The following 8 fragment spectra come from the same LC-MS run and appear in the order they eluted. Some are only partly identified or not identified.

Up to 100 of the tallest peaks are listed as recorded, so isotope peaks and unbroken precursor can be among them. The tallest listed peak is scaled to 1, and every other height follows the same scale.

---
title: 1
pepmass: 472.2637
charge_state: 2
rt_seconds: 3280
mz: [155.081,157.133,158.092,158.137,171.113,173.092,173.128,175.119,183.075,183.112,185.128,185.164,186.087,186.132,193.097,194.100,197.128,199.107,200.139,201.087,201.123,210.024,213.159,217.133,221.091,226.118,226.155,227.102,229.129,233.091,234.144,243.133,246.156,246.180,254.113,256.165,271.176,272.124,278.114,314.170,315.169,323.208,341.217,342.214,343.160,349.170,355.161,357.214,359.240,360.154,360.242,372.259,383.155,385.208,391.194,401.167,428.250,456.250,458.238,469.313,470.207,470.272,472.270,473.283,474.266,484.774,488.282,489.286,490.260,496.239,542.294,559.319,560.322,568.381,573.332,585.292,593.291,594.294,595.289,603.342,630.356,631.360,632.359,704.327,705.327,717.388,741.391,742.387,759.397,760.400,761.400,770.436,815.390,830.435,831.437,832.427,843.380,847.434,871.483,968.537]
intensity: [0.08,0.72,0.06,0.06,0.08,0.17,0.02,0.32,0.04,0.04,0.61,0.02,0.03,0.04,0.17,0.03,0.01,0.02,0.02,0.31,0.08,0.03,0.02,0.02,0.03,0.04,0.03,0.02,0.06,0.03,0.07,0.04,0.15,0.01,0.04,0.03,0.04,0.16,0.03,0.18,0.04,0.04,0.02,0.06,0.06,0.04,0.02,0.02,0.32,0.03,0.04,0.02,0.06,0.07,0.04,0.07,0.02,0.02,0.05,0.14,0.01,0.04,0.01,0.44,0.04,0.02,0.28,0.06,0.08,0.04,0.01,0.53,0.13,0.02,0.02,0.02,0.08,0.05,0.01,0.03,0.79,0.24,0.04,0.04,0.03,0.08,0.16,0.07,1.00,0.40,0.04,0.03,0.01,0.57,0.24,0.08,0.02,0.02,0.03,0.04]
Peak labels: 175.119 y(1) | 246.156 y(2) | 359.240 y(3) | 488.282 y(4) | 559.319 y(5) | 630.356 y(6) | 759.397 y(7) | 830.435 y(8) | 185.128 b(2) | 314.170 b(3) | 385.208 b(4) | 585.292 b(6) | 158.092 y(1)-NH3 | 229.129 y(2)-NH3 | 342.214 y(3)-NH3 | 470.272 y(4)-H2O | 542.294 y(5)-NH3 | 741.391 y(7)-H2O | 157.133 a(2) | 357.214 a(4) | 173.092 internal-AE-CO | 183.075 internal-AE-H2O | 201.087 internal-AE | 243.133 internal-EL | 254.113 internal-AEA-H2O | 272.124 internal-AEA | 343.160 internal-AEAA | 401.167 internal-EAAE | 158.137 a(2) iso1 | 186.132 b(2) iso1 | 360.242 y(3) iso1 | 489.286 y(4) iso1 | 560.322 y(5) iso1 | 631.360 y(6) iso1 | 632.359 y(6) iso2 | 760.400 y(7) iso1 | 761.400 y(7) iso2 | 831.437 y(8) iso1
Rank 1: LAEAAELAR
ID confidence: 99%

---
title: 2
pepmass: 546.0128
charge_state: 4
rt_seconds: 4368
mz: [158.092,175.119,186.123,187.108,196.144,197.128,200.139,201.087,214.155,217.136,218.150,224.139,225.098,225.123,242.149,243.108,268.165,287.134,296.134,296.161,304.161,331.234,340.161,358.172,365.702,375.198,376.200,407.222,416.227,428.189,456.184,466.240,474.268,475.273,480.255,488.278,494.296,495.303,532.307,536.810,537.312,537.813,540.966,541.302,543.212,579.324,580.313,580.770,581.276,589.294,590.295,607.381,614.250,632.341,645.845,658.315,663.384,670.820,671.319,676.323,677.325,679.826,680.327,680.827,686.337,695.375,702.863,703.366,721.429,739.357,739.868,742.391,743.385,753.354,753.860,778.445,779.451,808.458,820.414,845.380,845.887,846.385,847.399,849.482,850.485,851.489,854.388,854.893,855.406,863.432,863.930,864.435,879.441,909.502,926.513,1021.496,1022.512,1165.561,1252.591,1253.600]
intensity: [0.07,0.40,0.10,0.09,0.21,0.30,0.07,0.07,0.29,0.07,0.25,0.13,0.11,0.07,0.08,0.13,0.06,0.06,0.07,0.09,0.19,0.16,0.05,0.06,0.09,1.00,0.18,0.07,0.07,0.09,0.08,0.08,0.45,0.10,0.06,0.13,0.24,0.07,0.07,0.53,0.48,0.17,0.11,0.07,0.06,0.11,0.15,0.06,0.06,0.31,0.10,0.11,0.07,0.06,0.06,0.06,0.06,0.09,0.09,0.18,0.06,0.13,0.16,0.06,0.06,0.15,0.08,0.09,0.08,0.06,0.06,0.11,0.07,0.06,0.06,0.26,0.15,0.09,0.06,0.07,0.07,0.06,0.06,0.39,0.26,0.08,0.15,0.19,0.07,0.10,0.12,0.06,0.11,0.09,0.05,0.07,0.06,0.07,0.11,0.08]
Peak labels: 175.119 y(1) | 304.161 y(2) | 375.198 y(3) | 474.268 y(4) | 589.294 y(5) | 676.323 y(6) | 1021.496 y(9) | 645.845 y(11)²⁺ | 702.863 y(12)²⁺ | 863.432 y(15)²⁺ | 456.184 b(5) | 543.212 b(6) | 614.250 b(7) | 580.770 b(11)²⁺ | 679.826 b(13)²⁺ | 753.354 b(14)²⁺ | 854.388 b(16)²⁺ | 158.092 y(1)-NH3 | 287.134 y(2)-NH3 | 358.172 y(3)-NH3 | 658.315 y(6)-H2O | 670.820 b(13)-H2O²⁺ | 845.380 b(16)-H2O²⁺ | 428.189 a(5) | 296.134 internal-HSA | 376.200 y(3) iso1 | 475.273 y(4) iso1 | 581.276 b(11)²⁺ iso1 | 590.295 y(5) iso1 | 671.319 b(13)-H2O²⁺ iso1 | 677.325 y(6) iso1 | 680.327 b(13)²⁺ iso1 | 680.827 b(13)²⁺ iso2 | 703.366 y(12)²⁺ iso1 | 753.860 b(14)²⁺ iso1 | 845.887 b(16)-H2O²⁺ iso1 | 846.385 b(16)-H2O²⁺ iso2 | 854.893 b(16)²⁺ iso1 | 863.930 y(15)²⁺ iso1 | 864.435 y(15)²⁺ iso2
Rank 1: GSSSHSAYNLRPTFSDVAER
ID confidence: 99%
Further peaks fit a co-eluting peptide: QLAGNIYLAK/2 at m/z 545.82, with 218.150 y(2) | 242.149 b(2) | 331.234 y(3) | 494.296 y(4) | 607.381 y(5) | 778.445 y(7) | 849.482 y(8)

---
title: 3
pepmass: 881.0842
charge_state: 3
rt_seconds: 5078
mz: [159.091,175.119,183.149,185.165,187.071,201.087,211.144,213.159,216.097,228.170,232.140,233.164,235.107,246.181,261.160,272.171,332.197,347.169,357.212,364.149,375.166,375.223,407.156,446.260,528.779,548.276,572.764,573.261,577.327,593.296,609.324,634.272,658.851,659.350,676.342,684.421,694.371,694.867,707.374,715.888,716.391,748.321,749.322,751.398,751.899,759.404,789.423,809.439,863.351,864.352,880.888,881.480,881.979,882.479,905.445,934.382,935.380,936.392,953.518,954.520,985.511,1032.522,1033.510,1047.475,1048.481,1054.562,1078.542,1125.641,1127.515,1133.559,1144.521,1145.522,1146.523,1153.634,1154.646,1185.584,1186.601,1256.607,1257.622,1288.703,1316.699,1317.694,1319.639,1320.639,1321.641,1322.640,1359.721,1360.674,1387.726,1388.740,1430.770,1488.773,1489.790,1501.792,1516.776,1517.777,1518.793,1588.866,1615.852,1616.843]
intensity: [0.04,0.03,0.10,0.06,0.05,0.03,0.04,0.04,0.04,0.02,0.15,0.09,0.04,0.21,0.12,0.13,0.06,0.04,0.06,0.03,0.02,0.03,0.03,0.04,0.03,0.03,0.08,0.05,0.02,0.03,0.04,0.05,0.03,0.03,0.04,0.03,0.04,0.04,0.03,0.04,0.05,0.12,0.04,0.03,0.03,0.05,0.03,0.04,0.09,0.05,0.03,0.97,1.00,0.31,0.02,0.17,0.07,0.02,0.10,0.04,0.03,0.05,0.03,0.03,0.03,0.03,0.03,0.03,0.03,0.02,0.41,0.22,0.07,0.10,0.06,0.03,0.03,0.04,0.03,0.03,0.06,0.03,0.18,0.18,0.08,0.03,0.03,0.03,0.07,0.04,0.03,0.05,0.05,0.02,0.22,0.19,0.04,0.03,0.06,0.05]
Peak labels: 175.119 y(1) | 232.140 y(2) | 347.169 y(3) | 634.272 y(6) | 748.321 y(7) | 863.351 y(8) | 934.382 y(9) | 1047.475 y(10) | 1144.521 y(11) | 572.764 y(11)²⁺ | 213.159 b(2) | 759.404 b(8)-H2O | 1078.542 b(11)-H2O | 185.165 a(2) | 407.156 internal-GYGE | 573.261 y(11)²⁺ iso1 | 749.322 y(7) iso1 | 864.352 y(8) iso1 | 935.380 y(9) iso1 | 936.392 y(9) iso2 | 1048.481 y(10) iso1 | 1145.522 y(11) iso1 | 1146.523 y(11) iso2
Rank 1: VLTASYAAVGYGESQPIADNGTEDGR
ID confidence: 90%

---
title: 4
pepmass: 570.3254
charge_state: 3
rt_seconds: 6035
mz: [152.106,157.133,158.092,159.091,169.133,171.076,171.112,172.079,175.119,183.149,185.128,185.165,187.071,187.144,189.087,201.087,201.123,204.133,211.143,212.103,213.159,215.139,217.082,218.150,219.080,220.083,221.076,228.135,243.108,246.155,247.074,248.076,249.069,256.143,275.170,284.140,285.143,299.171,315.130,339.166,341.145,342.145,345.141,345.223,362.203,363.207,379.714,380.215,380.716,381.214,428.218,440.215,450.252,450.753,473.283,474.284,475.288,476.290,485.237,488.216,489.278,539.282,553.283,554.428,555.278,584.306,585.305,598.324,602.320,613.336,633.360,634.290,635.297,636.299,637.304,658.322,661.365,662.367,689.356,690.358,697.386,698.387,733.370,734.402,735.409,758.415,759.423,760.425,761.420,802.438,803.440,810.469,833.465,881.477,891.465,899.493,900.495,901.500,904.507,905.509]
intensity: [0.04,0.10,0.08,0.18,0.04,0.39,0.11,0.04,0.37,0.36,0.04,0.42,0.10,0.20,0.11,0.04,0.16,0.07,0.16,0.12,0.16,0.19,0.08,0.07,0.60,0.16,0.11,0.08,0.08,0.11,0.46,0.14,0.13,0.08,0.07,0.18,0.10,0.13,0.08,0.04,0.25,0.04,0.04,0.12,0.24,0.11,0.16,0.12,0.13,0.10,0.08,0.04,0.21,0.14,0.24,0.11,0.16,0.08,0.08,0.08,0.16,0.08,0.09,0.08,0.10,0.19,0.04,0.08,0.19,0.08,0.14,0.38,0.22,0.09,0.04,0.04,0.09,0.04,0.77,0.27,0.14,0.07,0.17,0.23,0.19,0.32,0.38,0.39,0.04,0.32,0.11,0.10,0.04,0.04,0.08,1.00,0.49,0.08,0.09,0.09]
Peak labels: 175.119 y(1) | 246.155 y(2) | 345.223 y(3) | 473.283 y(4) | 602.320 y(5) | 689.356 y(6) | 802.438 y(7) | 899.493 y(8) | 450.252 y(8)²⁺ | 213.159 b(2) | 584.306 b(6) | 697.386 b(7) | 810.469 b(8) | 158.092 y(1)-NH3 | 881.477 y(8)-H2O | 185.165 a(2) | 299.171 internal-QGL | 315.130 internal-GEQ | 345.141 internal-SEQ | 450.753 y(8)²⁺ iso1 | 474.284 y(4) iso1 | 585.305 b(6) iso1 | 690.358 y(6) iso1 | 698.387 b(7) iso1 | 803.440 y(7) iso1 | 900.495 y(8) iso1 | 901.500 y(8) iso2
Rank 1: VIGEQGLLPLSEQVAR
ID confidence: 99%
Further peaks fit a co-eluting peptide: LTPNEFVAVTSTNIAK/3 at m/z 568.98, with 215.139 b(2) | 218.150 y(2) | 555.278 b(5) | 633.360 y(6) | 734.402 y(7) | 904.507 y(9)

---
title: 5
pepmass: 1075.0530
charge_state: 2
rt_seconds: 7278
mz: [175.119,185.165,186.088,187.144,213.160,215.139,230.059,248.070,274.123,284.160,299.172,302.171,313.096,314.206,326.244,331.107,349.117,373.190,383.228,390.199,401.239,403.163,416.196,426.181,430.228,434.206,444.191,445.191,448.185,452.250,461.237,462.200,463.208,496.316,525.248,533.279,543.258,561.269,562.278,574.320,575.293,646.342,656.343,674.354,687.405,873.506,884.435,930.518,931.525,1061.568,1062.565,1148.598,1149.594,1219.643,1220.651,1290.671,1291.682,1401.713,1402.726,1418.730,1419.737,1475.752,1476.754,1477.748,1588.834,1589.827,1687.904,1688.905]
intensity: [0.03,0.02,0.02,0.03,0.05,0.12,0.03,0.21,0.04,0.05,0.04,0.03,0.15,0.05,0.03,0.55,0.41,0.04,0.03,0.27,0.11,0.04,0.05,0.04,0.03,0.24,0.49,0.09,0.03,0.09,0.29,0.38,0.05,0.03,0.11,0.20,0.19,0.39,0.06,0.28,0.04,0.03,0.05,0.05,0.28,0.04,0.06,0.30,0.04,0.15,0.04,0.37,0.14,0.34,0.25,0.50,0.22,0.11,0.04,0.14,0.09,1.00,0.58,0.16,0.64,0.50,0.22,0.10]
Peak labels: 390.199 y(4) | 461.237 y(5) | 574.320 y(6) | 687.405 y(7) | 873.506 y(9) | 930.518 y(10) | 1061.568 y(11) | 1148.598 y(12) | 1219.643 y(13) | 1290.671 y(14) | 1418.730 y(15) | 1475.752 y(16) | 1588.834 y(17) | 1687.904 y(18) | 248.070 b(2) | 349.117 b(3) | 462.200 b(4) | 561.269 b(5) | 674.354 b(6) | 1401.713 y(15)-NH3 | 230.059 b(2)-H2O | 331.107 b(3)-H2O | 444.191 b(4)-H2O | 543.258 b(5)-H2O | 656.343 b(6)-H2O | 434.206 a(4) | 533.279 a(5) | 185.165 internal-LV-CO | 186.088 internal-GQ | 187.144 internal-TL-CO | 213.160 internal-LV | 215.139 internal-TL | 284.160 internal-STL-H2O | 299.172 internal-IGQ | 302.171 internal-STL | 314.206 internal-TLV | 326.244 internal-LVI | 401.239 internal-STLV | 445.191 b(4)-H2O iso1 | 463.208 b(4) iso1 | 931.525 y(10) iso1 | 1062.565 y(11) iso1 | 1149.594 y(12) iso1 | 1220.651 y(13) iso1 | 1291.682 y(14) iso1 | 1402.726 y(15)-NH3 iso1 | 1419.737 y(15) iso1 | 1476.754 y(16) iso1 | 1477.748 y(16) iso2 | 1589.827 y(17) iso1 | 1688.905 y(18) iso1
Rank 1: C(+57.02)STLVIGQAASMGSVLLAGGEK
ID confidence: 99%

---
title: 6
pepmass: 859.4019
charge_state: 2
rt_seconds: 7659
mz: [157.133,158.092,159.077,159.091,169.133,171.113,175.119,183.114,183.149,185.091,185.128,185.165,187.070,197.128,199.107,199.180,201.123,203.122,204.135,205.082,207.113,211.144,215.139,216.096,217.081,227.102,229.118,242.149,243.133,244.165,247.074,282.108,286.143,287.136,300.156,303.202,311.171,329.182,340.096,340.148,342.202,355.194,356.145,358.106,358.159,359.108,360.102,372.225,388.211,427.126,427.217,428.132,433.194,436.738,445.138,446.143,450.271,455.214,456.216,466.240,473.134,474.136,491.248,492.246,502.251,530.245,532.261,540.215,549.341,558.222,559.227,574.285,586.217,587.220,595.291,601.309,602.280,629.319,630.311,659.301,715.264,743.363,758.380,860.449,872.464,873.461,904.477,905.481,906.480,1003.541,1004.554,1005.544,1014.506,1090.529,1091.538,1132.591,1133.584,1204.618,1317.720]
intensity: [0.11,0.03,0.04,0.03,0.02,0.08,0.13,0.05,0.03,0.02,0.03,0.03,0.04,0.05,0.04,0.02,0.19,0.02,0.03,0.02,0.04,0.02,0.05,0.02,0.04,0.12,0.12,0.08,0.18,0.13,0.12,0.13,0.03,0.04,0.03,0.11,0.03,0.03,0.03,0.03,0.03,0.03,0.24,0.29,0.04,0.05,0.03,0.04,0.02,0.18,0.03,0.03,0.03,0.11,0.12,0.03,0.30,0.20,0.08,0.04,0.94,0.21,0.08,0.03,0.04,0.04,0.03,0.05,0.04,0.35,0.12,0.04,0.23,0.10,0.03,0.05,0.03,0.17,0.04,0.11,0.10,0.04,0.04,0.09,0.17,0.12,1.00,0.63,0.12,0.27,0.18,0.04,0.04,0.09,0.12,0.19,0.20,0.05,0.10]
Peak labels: 303.202 y(3) | 450.271 y(4) | 549.341 y(5) | 904.477 y(8) | 1003.541 y(9) | 1132.591 y(10) | 358.106 b(3) | 473.134 b(4) | 586.217 b(5) | 715.264 b(6) | 340.096 b(3)-H2O | 445.138 a(4) | 558.222 a(5) | 340.148 internal-DIE-H2O | 342.202 internal-IEV | 356.145 internal-PEE | 358.159 internal-DIE | 455.214 internal-EVPE | 602.280 internal-PEEVF | 659.301 internal-PEEVFG | 359.108 b(3) iso1 | 446.143 a(4) iso1 | 456.216 internal-EVPE iso1 | 474.136 b(4) iso1 | 559.227 a(5) iso1 | 587.220 b(5) iso1 | 905.481 y(8) iso1 | 906.480 y(8) iso2
Rank 1: (-17.03)-QDMDIEVPEEVFGVK
ID confidence: 99%

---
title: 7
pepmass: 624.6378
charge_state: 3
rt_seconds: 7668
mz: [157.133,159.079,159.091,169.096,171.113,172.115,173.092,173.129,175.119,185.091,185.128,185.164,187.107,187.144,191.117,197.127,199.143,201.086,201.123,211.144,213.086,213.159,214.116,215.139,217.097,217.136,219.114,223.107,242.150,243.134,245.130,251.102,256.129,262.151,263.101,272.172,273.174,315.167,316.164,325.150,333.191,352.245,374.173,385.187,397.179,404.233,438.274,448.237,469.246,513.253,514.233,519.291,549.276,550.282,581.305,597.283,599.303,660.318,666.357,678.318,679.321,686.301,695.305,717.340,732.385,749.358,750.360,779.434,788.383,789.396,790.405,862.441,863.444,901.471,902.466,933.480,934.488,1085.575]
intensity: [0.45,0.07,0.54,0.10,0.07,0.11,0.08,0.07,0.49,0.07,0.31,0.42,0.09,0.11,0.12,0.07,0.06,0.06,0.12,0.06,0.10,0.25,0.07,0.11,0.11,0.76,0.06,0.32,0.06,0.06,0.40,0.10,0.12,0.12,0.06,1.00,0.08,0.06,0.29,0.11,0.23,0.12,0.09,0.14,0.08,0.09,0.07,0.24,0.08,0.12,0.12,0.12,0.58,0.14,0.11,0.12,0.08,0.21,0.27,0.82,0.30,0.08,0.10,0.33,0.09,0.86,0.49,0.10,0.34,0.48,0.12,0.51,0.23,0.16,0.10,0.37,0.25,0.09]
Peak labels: 175.119 y(1) | 262.151 y(2) | 549.276 y(4) | 678.318 y(5) | 749.358 y(6) | 862.441 y(7) | 933.480 y(8) | 245.130 b(2) | 374.173 b(3) | 695.305 b(6) | 217.136 a(2) | 157.133 internal-AL-CO | 169.096 internal-AP | 173.092 internal-AE-CO | 185.128 internal-AL | 191.117 internal-FA-CO | 201.086 internal-AE | 215.139 internal-LE-CO | 219.114 internal-FA | 223.107 internal-YS-CO | 243.134 internal-LE | 251.102 internal-YS | 256.129 internal-SAP | 316.164 internal-APF | 159.091 W immonium | 550.282 y(4) iso1 | 679.321 y(5) iso1 | 750.360 y(6) iso1 | 863.444 y(7) iso1 | 934.488 y(8) iso1
Rank 1: MLEYSAPFALAETWSR
ID confidence: 99%

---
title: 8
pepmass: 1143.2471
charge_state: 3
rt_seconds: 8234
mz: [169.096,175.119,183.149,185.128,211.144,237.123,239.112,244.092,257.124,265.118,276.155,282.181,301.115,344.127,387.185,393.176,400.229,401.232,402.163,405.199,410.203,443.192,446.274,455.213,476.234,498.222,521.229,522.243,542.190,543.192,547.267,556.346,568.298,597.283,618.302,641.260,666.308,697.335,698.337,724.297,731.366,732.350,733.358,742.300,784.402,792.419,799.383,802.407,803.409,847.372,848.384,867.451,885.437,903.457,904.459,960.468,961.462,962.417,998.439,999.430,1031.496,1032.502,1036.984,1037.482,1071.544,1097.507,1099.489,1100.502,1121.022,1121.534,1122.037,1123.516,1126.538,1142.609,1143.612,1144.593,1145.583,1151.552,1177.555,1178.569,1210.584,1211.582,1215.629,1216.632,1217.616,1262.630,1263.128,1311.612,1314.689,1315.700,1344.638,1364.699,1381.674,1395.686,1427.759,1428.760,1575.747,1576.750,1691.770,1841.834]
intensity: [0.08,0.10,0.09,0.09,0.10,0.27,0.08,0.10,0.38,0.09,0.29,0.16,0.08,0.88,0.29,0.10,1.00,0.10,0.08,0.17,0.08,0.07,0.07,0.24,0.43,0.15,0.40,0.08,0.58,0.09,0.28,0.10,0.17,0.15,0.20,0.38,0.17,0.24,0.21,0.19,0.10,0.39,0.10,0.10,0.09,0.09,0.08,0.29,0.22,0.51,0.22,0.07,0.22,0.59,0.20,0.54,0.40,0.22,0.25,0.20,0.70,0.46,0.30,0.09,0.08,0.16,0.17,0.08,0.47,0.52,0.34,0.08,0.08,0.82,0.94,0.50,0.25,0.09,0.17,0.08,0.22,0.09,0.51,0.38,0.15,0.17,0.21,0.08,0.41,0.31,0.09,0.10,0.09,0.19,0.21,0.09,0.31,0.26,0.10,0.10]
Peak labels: 276.155 y(2) | 405.199 y(3) | 476.234 y(4) | 547.267 y(5) | 618.302 y(6) | 732.350 y(7) | 847.372 y(8) | 960.468 y(9) | 1031.496 y(10) | 1215.629 y(12) | 1314.689 y(13) | 1427.759 y(14) | 1262.630 y(24)²⁺ | 265.118 b(2) | 393.176 b(3) | 521.229 b(4) | 731.366 b(6) | 802.407 b(7) | 903.457 b(8) | 1071.544 b(10) | 387.185 y(3)-H2O | 784.402 b(7)-H2O | 885.437 b(8)-H2O | 237.123 a(2) | 169.096 internal-PA | 183.149 internal-PL-CO | 185.128 internal-LA | 211.144 internal-PL | 244.092 internal-QD | 257.124 internal-QQ | 282.181 internal-PLA | 301.115 internal-GQD | 402.163 internal-TGQD | 733.358 y(7) iso1 | 803.409 b(7) iso1 | 904.459 b(8) iso1 | 1032.502 y(10) iso1 | 1216.632 y(12) iso1 | 1263.128 y(24)²⁺ iso1 | 1315.700 y(13) iso1 | 1428.760 y(14) iso1
Rank 1: TYQQPLATPANWQTGQDVIVALALDNAAAEEK isolated at M+1
ID confidence: 75%
Other contenders: TYQQPLATPANWETGQDVIVALALDNAAAEEK, probability 15%
The fragments do not clearly separate these candidates.

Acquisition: Species in the dataset: Alteromonas macleodii and Ruegeria pomeroyi DSS-3. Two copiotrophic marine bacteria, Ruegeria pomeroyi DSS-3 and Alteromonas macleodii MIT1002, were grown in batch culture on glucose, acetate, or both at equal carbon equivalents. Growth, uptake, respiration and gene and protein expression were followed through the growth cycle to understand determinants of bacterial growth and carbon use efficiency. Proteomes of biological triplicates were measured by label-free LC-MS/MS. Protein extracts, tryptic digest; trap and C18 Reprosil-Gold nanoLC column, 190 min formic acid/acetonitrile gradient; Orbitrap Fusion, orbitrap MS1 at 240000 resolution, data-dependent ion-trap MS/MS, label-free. Sample details: strain: DSS-3; material: cells; medium: acetate. Proteins were proteolysed with trypsin. Which instrument? Orbitrap Fusion.